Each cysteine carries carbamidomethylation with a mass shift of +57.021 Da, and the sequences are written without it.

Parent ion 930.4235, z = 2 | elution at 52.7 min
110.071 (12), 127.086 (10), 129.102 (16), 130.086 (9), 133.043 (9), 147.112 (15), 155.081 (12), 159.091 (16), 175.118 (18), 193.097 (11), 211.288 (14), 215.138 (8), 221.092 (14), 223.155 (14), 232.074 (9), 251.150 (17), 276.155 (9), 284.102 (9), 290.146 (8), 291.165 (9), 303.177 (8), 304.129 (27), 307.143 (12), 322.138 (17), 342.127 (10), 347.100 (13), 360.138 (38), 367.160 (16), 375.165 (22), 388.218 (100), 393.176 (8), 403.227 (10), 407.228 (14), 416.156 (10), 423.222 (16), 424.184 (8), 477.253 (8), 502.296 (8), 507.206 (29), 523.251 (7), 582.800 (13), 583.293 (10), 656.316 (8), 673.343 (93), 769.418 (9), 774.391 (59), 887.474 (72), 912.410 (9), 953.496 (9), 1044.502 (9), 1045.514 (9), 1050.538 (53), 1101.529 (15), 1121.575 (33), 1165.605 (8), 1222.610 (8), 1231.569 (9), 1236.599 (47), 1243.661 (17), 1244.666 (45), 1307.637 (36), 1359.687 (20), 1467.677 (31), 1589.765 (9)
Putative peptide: GYTACADAYLTPCIQR
Match confidence: 0.99
PTMs: only the fixed ones | Chemical formula: C79H122N22O26S2 | Theoretical neutral mass: 1858.8342 Da | Error: -0.9 ppm | Explained intensity: 48% | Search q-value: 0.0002 | Precursor neutral mass: 1858.832 Da
Peak assignments: 133.04 -> C(cam) immonium, 175.12 -> y1, 193.10 -> a2, 215.14 -> LT internal, 221.09 -> b2, 232.07 -> AC internal, 303.18 -> y2, 304.13 -> b3-H2O, 322.14 -> b3, 347.10 -> CAD internal, 375.17 -> b4-H2O, 393.18 -> b4, 656.32 -> y5-NH3, 673.34 -> y5, 774.39 -> y6, 887.47 -> y7, 1050.54 -> y8, 1121.58 -> y9, 1236.60 -> y10, 1307.64 -> y11, 1467.68 -> y12

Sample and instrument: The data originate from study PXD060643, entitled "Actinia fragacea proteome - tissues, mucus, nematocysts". The sample under study is from Actinia fragacea. Conditions of this sample: material: nematocysts; extract: SDT buffer protein extract, trypsin digest. The protease used was trypsin. Tandem mass spectra were obtained on Q Exactive HF.